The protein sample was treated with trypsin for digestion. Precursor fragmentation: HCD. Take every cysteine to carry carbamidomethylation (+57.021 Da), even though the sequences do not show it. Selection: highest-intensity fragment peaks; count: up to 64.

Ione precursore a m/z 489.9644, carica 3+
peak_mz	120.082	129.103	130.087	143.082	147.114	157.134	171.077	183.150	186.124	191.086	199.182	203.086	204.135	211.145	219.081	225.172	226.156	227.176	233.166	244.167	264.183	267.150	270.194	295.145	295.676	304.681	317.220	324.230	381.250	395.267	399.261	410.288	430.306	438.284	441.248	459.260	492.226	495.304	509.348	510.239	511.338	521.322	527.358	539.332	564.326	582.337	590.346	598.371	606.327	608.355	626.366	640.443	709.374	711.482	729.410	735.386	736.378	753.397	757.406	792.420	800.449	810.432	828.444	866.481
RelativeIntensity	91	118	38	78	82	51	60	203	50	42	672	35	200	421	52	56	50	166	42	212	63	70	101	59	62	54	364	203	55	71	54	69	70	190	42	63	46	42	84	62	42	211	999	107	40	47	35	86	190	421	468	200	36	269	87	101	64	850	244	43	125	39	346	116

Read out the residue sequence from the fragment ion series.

A precursor at m/z 489.9644 with charge 3+ means a neutral mass of 1466.871 Da.

Reading the y ions from the C-terminus, with water plus a proton (19.018) as the start:
y1 147.114: +128.096 = K
y2 204.135: +57.021 = G
y3 317.220: +113.085 = L/I
y4 430.306: +113.086 = L/I
y5 527.358: +97.052 = P
y6 640.443: +113.085 = L/I
y7 711.482: +71.039 = A
Interval from the last y ion to the full peptide (MH+): 756.40 = residues left unassigned

b ladder, starting at 1.007 for a proton, read from the N-terminus:
b2 270.194: +269.187 = a gap that fits L/I + R (order open)
b4 438.284: +168.090 = a gap that fits A + P (order open)
b5 539.332: +101.048 = T
b6 626.366: +87.034 = S
b7 757.406: +131.040 = M
b8 828.444: +71.038 = A

Partial sequence: [269.187 Da][168.090 Da]TSMALPLLGK. L is written for L/I.

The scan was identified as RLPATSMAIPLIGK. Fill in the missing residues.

269.187: RL, 269.185 by calculation
168.090: PA, 168.090 by calculation
Its calculated mass is 1466.864 Da, and the precursor gives 1466.871.

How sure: almost certain
Peak annotations:
m/z 129.103: y(1)-H2O
m/z 130.087: y(1)-NH3
m/z 147.114: y(1)
m/z 183.150: int. LP-CO
m/z 186.124: y(2)-H2O
m/z 191.086: int. SM-CO
m/z 199.182: int. LI-CO
m/z 203.086: int. MA
m/z 204.135: y(2)
m/z 211.145: int. LP
m/z 219.081: int. SM
m/z 227.176: int. LI
m/z 264.183: y(5)++
m/z 270.194: b(2)
m/z 304.681: b(6)-H2O++
m/z 317.220: y(3)
m/z 324.230: int. IPL
m/z 381.250: int. PLIG
m/z 395.267: int. AIPL
m/z 410.288: a(4)
m/z 430.306: y(4)
m/z 438.284: b(4)
m/z 511.338: a(5)
m/z 521.322: b(5)-H2O
m/z 527.358: y(5)
m/z 539.332: b(5)
m/z 598.371: a(6)
m/z 608.355: b(6)-H2O
m/z 626.366: b(6)
m/z 640.443: y(6)
m/z 711.482: y(7)
m/z 729.410: a(7)
m/z 757.406: b(7)
m/z 800.449: a(8)
m/z 810.432: b(8)-H2O
m/z 828.444: b(8)